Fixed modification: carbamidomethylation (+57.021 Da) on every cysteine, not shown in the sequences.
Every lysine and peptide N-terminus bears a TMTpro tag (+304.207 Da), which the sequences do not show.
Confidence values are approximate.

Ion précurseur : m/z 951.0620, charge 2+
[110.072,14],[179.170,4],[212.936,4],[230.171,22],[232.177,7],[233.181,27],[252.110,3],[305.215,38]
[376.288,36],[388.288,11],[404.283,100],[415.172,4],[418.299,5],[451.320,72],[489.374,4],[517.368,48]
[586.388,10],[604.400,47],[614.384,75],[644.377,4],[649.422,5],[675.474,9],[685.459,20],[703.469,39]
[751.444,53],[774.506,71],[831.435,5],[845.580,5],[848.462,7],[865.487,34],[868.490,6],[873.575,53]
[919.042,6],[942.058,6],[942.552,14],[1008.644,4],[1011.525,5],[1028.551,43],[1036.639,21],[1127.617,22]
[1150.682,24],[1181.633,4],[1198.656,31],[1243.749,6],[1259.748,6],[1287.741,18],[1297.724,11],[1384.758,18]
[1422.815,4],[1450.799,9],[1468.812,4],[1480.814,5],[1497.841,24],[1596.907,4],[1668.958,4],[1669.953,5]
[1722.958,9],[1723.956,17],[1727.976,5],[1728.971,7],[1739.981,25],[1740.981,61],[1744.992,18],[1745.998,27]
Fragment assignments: 404.283 -> b1 | 614.384 -> y2 | 451.320 -> y1 | 774.506 -> b5 | 873.575 -> b6 | 751.444 -> y3 | 517.368 -> b2 | 604.400 -> b3 | 1028.551 -> y5 | 703.469 -> b4 | 305.215 -> cleaved tag | 376.288 -> a1 | 865.487 -> y4 | 1198.656 -> y7 | 1150.682 -> b8 | 1497.841 -> y10 | 1127.617 -> y6 | 1036.639 -> b7 | 685.459 -> b4-H2O | 1384.758 -> y9 | 1287.741 -> b9 | 942.552 -> prec-NH3++ | 110.072 -> immonium H | 1297.724 -> y8 | 586.388 -> b3-H2O | 675.474 -> a4 | 1450.799 -> b10 | 848.462 -> y4-NH3 | 1259.748 -> a9 | 942.058 -> prec-H2O++ | 845.580 -> a6 | 1011.525 -> y5-NH3 | 1480.814 -> y10-NH3 | 1181.633 -> y7-NH3 | 415.172 -> internal YNH | 644.377 -> b9++ | 1422.815 -> a10 | 489.374 -> a2 | 1008.644 -> a7 | 252.110 -> internal NH
Proposed peptide: VLSVAVYNHYK, probability 99%
Modified residues: only the fixed ones; Molecular formula: C77[13C]14H143N17[15N]4O22; Bonds covered: 10 of 10; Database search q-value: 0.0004; Protein match: ATP-dependent clpX-like chaperone, mitochondrial (CLPX, O76031); Organism: Homo sapiens; Precursor neutral mass: 1900.109 Da; Order not shown by the fragments: none

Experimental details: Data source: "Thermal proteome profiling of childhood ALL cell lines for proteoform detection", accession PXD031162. Source organism: Homo sapiens. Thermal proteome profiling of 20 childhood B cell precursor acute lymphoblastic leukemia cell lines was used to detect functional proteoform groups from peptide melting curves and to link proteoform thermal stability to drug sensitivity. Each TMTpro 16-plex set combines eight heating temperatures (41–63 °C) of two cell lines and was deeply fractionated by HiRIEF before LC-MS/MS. Sample details: material: cells; health: childhood B cell precursor acute lymphoblastic leukemia; extract: soluble protein after heat treatment; fraction: 56. The proteins underwent trypsin digestion. Mass spectrometer: Q Exactive HF. Fragmentation method: HCD.